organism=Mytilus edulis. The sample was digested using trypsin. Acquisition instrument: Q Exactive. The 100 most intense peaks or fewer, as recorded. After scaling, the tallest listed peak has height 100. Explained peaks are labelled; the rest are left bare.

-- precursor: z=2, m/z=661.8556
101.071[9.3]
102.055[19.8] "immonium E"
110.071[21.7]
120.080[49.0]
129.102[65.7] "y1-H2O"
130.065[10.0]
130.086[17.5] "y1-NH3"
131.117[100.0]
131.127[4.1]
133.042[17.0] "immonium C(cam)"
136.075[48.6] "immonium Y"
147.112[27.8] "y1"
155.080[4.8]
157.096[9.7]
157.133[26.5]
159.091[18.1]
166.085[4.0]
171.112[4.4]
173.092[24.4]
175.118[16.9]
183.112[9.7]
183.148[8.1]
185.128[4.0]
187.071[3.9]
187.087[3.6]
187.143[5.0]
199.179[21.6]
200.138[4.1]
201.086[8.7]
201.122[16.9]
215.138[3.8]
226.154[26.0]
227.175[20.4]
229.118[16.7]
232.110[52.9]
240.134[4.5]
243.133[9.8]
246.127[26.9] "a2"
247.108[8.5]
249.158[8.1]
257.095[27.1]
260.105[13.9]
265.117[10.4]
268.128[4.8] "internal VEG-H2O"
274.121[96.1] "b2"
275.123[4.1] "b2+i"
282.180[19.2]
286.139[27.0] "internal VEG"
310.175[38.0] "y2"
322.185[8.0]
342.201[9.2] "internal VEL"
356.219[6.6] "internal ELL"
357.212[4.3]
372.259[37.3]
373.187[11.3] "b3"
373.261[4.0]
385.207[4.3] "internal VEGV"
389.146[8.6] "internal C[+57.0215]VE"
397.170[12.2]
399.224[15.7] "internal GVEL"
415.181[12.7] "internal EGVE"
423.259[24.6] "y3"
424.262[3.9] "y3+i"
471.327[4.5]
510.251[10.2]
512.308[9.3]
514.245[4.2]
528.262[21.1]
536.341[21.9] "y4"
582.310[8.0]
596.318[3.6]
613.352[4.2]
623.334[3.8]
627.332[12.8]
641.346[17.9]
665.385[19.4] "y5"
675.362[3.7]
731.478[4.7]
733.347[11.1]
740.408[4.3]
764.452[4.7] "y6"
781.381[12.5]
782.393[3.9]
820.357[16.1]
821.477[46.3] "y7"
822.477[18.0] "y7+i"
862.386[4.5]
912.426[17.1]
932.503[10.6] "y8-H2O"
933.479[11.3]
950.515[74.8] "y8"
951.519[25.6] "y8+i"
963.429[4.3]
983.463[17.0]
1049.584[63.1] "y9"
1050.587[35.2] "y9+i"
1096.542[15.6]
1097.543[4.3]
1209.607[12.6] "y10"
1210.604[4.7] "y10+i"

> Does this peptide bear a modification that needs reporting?
Modified: yes (carbamidomethylation on C2).

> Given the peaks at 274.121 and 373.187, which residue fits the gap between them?
The separation is 99.066, consistent with valine (V) at residue mass 99.068.

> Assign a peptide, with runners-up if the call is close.
LC[+57.0215]VEGVELLYK - 0.99

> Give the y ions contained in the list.
y1, y2, y3, y4, y5, y6, y7, y8, y9 and y10.

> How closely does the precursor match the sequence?
The calculated m/z comes out at 661.8549, for an error of +1.1 ppm.

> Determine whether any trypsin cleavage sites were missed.
No missed sites.

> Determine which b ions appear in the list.
b2 and b3.